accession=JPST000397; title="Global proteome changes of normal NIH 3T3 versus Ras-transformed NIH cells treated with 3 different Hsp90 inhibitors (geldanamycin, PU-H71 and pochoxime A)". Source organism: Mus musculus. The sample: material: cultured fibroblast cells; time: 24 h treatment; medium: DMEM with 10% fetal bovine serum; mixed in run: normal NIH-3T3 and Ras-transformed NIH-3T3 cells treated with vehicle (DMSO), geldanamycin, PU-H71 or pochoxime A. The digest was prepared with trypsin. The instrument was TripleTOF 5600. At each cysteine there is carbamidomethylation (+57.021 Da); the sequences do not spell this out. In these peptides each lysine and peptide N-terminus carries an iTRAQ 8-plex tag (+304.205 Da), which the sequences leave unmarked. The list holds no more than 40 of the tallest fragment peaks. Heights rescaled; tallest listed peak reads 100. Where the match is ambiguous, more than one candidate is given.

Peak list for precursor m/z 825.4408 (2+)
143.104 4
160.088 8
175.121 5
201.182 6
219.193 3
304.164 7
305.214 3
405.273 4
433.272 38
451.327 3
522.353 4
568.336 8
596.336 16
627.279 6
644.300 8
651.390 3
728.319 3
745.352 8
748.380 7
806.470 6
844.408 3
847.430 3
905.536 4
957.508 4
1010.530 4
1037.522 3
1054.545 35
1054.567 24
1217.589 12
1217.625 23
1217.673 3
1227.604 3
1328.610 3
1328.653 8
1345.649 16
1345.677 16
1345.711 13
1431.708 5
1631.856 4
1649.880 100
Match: QYPLVTPNEER (0.99)
Modified residues: only the fixed ones
Monoisotopic mass: 1648.8727 Da
Mass error: -3.4 ppm
Intensity explained: 66%
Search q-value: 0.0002
From protein: Coatomer subunit beta' (Copb2, O55029)
Location: 823-833
Residues whose order the peaks leave open: P7-N8
Assigned peaks: 1649.880 [precursor], 433.272 [b1], 1054.545 [y9], 1217.625 [y10], 596.336 [b2], 644.300 [y5], 568.336 [a2], 745.352 [y6], 304.164 [y2], 806.470 [b4], 627.279 [y5-NH3], 175.121 [y1], 405.273 [a1], 905.536 [b5], 957.508 [y8], 1217.673 [b8], 844.408 [y7], 728.319 [y6-NH3], 1037.522 [y9-NH3], 305.214 [tag ion]